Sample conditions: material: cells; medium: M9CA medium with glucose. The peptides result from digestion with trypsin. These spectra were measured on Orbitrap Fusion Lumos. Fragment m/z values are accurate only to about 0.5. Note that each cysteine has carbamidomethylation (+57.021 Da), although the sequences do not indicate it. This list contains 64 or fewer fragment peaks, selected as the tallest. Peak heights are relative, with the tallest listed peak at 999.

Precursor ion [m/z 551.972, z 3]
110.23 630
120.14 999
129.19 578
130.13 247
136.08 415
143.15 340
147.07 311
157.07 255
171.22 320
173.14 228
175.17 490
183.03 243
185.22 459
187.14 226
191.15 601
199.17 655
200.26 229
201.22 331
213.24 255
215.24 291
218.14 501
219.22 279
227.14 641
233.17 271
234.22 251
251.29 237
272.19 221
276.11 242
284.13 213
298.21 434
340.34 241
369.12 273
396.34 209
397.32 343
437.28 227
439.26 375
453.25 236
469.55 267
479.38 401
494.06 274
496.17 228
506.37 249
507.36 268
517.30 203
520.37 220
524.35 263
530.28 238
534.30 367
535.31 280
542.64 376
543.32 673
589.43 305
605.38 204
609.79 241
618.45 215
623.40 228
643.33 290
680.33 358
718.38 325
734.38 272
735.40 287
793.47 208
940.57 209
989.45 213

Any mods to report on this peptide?
Modifications to report: none.

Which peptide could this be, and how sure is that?
  AFPEAVVFIHPLDAK | very high, 99%

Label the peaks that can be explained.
{"110.23": "Imm-H", "120.14": "Imm-F", "147.07": "y1+", "191.15": "a2+", "218.14": "y2+", "272.19": "y5++", "397.32": "y7++", "520.37": "y9++", "543.32": "y5+", "680.33": "y6+", "718.38": "y13++", "793.47": "y7+", "940.57": "y8+"}

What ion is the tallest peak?
m/z 120.14 = Imm-F; the immonium ion of phenylalanine.